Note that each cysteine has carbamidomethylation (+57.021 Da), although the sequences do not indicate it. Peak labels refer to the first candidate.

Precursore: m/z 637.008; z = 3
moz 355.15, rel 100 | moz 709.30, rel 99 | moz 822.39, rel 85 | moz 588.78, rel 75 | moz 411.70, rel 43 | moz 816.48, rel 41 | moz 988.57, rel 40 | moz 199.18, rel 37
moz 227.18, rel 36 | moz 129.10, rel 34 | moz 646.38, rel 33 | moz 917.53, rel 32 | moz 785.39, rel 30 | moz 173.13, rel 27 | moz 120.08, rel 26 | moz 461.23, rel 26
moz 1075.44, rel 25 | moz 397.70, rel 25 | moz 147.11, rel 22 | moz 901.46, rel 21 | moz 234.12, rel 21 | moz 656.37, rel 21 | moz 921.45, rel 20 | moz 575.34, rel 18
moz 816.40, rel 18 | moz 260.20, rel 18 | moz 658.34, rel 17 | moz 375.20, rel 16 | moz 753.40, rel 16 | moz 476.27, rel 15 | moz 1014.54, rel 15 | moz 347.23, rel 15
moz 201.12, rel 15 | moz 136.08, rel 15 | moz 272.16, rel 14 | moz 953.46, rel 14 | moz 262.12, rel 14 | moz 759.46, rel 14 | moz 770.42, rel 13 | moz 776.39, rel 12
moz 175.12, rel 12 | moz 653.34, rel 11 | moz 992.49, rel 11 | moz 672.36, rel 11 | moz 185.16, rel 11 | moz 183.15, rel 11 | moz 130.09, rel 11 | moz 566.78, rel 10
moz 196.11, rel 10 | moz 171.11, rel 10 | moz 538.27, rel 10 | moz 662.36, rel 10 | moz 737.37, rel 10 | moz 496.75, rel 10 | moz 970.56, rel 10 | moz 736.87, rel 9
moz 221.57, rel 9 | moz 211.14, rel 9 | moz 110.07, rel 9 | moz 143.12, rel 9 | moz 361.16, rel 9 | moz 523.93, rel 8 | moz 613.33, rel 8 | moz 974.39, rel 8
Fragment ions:
110.07,immonium H
129.10,y1-H2O+
130.09,y1-NH3+
143.12,internal-VA-CO
147.11,y1+
171.11,internal-VA
173.13,internal-SI-CO
201.12,internal-SI
260.20,y2+
272.16,internal-VAT
347.23,y3+
355.15,b6++
411.70,b7++
461.23,b8++
476.27,y4+
496.75,b9++
538.27,b10-H2O++
566.78,b11-H2O++
575.34,y5+
646.38,y6+
709.30,b6+
759.46,y7+
816.48,y8+
822.39,b7+
917.53,y9+
921.45,b8+
970.56,y10-H2O+
988.57,y10+
992.49,b9+
Sequence: RHNADDIVATGLAVESIK, probability 99%
Modified residues: none
Calculated monoisotopic mass: 1908.0065 Da
Backbone bonds with an ion: 12 of 17
Protein: Disco-interacting protein 2 homolog B (DIP2B, Q9P265)
Residues: 822-839
Neutral mass: 1908.002 Da

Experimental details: Sample: Homo sapiens. Experimental condition: material: bladder tissue; method: LC-MS/MS, Q Exactive HF. Protease: trypsin. Fragmentation technique: HCD.